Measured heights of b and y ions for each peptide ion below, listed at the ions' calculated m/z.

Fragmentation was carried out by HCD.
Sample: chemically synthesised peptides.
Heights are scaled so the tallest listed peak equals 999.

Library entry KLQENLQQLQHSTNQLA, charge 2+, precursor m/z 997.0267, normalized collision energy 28
203.139(12) [y2];
242.186(86) [b2];
331.198(136) [y3];
370.245(197) [b3];
445.241(49) [y4];
499.287(136) [b4];
546.288(37) [y5];
570.294(25) [y10++];
613.330(86) [b5];
633.320(74) [y6];
634.323(25) [y11++];
680.870(111) [b11++];
724.386(136) [b12++];
726.414(222) [b6];
770.379(530) [y7];
774.910(123) [b13++];
831.932(395) [b14++];
854.473(210) [b7];
876.437(37) [y15++];
895.961(999) [b15++];
898.438(148) [y8];
932.979(25) [y16++];
952.503(938) [b16++];
982.532(197) [b8];
1011.522(148) [y9];
1095.616(210) [b9];
1139.580(86) [y10];
1223.674(173) [b10];
1267.639(62) [y11];
1360.733(74) [b11];
1380.723(25) [y12]

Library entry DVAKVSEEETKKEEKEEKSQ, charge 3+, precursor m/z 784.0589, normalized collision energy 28
147.076(180) [y1];
215.103(280) [b2];
234.108(180) [y2];
286.140(80) [b3];
362.203(70) [y3];
414.235(90) [b4];
491.246(90) [y4];
513.303(270) [b5];
567.786(90) [y9++];
600.335(40) [b6];
620.289(90) [y5];
631.833(70) [y10++];
672.854(110) [b12++];
682.357(140) [y11++];
729.378(60) [b7];
737.375(90) [b13++];
746.878(60) [y12++];
748.384(120) [y6];
801.896(90) [b14++];
811.399(120) [y13++];
865.944(80) [b15++];
875.921(100) [y14++];
877.426(110) [y7];
919.437(919) [y15++];
930.465(80) [b16++];
968.971(999) [y16++];
987.463(60) [b9];
994.987(120) [b17++];
1006.469(160) [y8];
1033.018(200) [y17++];
1059.034(190) [b18++];
1068.537(390) [y18++];
1134.564(70) [y9]

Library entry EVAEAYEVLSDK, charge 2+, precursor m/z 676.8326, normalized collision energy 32
147.113(100) [y1];
229.118(539) [b2];
262.140(150) [y2];
300.155(170) [b3];
349.172(619) [y3];
427.219(20) [y7++];
429.198(80) [b4];
462.256(559) [y4];
500.235(40) [b5];
561.324(440) [y5];
663.298(110) [b6];
690.367(480) [y6];
853.430(839) [y7];
924.467(999) [y8];
1053.510(410) [y9];
1124.547(879) [y10];
1223.615(20) [y11]

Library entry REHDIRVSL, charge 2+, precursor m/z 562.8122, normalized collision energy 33
110.071(60) [immonium H];
132.102(40) [y1];
219.134(60) [y2];
286.151(40) [b2];
404.215(130) [b6++];
420.240(50) [y7++];
474.303(230) [y4];
538.237(999) [b4];
587.388(969) [y5];
651.321(60) [b5];
702.414(50) [y6];
839.473(80) [y7];
968.516(50) [y8]

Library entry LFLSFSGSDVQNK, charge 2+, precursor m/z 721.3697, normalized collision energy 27
147.113(20) [y1];
261.156(999) [y2];
374.244(160) [b3];
389.214(90) [y3];
461.276(90) [b4];
488.283(70) [y4];
491.235(50) [y9++];
534.751(10) [y10++];
591.293(80) [y11++];
603.310(40) [y5];
608.344(20) [b5];
664.828(30) [y12++];
690.342(60) [y6];
695.376(10) [b6];
747.363(260) [y7];
834.395(430) [y8];
981.464(260) [y9];
1068.496(480) [y10];
1181.584(280) [b11];
1328.648(20) [y12]

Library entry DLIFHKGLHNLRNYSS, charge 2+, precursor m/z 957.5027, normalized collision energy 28
229.118(210) [b2];
342.202(410) [b3];
489.271(90) [b4];
626.330(370) [b5];
644.841(80) [y11++];
713.371(779) [y12++];
722.912(240) [b12++];
739.373(70) [y6];
754.425(490) [b6];
779.934(140) [b13++];
786.905(889) [y13++];
811.446(120) [b7];
843.447(320) [y14++];
853.416(270) [y7];
861.465(340) [b14++];
899.989(919) [y15++];
904.981(809) [b15++];
924.530(180) [b8];
990.475(420) [y8];
1061.589(110) [b9];
1103.559(140) [y9];
1160.581(999) [y10];
1175.632(70) [b10];
1288.676(430) [y11];
1425.735(80) [y12]